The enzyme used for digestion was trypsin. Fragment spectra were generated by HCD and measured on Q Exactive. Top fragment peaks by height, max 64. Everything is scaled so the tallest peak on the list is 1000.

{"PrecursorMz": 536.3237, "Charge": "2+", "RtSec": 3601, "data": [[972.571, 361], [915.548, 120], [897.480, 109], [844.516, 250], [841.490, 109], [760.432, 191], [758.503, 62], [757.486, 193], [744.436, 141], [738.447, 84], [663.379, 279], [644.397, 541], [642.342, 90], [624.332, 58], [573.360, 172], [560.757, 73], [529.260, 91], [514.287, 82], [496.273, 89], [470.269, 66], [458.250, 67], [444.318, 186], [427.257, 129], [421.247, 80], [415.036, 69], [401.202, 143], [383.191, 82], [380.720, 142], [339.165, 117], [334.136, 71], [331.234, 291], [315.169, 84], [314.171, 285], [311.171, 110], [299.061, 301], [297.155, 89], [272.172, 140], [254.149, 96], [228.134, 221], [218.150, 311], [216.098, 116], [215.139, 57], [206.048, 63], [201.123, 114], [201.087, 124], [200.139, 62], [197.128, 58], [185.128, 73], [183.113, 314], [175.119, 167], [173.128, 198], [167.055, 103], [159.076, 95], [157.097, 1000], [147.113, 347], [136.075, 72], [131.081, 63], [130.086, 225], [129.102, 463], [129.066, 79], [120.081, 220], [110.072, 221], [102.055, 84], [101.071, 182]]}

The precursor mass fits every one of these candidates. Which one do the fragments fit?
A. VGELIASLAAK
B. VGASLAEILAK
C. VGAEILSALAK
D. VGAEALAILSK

B
b and y ions matched to peaks: 5 for A, 13 for B, 9 for C and 6 for D.

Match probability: 99%
Peak assignments:
GA-28 internal: 101.071
immonium E: 102.055
GA internal: 129.066
a2: 129.102
y1-17: 130.086
AS-28 internal: 131.081
y1: 147.113
b2: 157.097
AS internal: 159.076
LA internal: 185.128
a3: 200.139
AE internal: 201.087
y2-17: 201.123
GAS internal: 216.098
y2: 218.150
b3: 228.134
b4-18: 297.155
LAE internal: 314.171
b4: 315.169
y3: 331.234
SLAE internal: 401.202
LAEI internal: 427.257
y4: 444.318
y5: 573.360
y6: 644.397
y7: 757.486
y8: 844.516
y9: 915.548
y10: 972.571